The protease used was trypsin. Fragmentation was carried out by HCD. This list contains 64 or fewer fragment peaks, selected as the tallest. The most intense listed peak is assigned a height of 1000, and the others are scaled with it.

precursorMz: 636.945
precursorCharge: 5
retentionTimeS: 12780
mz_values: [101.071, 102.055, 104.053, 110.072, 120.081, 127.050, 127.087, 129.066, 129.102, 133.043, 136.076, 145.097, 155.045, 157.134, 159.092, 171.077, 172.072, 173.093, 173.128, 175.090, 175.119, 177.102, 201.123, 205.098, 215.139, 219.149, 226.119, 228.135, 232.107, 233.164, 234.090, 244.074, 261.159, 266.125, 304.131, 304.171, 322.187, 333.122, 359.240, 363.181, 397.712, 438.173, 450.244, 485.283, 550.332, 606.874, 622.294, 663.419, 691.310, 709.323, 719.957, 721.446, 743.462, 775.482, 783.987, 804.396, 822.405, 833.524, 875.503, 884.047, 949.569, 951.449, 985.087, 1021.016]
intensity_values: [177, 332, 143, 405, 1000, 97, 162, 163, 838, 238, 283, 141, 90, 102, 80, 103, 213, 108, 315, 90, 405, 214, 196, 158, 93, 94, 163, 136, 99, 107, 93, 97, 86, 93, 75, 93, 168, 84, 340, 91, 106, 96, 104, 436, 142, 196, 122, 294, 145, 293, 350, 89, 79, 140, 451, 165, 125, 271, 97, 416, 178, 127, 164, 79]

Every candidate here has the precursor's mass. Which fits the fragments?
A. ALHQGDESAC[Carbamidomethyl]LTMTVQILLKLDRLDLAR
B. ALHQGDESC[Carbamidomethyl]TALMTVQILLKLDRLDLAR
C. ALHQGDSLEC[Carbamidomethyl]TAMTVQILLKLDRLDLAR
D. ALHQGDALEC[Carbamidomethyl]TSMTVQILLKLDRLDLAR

ALHQGDSLEC[Carbamidomethyl]TAMTVQILLKLDRLDLAR, option C.

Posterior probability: 99%
Ions assigned: 101.071 = Imm-Q; 102.055 = Imm-E; 104.053 = Imm-M; 110.072 = Imm-H; 133.043 = Imm-C(cam); 145.097 = internal TA-CO; 157.134 = a2; 173.093 = internal TA; 173.128 = internal SL-CO; 175.119 = y1; 201.123 = internal SL; 228.135 = internal VQ; 266.125 = internal HQ; 304.131 = internal TAM; 304.171 = b3-H2O; 322.187 = b3; 333.122 = internal C[Carbamidomethyl]TA; 359.240 = y3; 438.173 = internal HQGD; 450.244 = b4; 550.332 = y9++; 606.874 = y10++; 622.294 = b6; 663.419 = y11++; 691.310 = b7-H2O; 709.323 = b7; 719.957 = y12++; 743.462 = y6; 775.482 = y13-NH3++; 783.987 = y13++; 804.396 = b8-H2O; 822.405 = b8; 833.524 = y14++; 884.047 = y15++; 949.569 = y16++; 951.449 = b9; 985.087 = y17++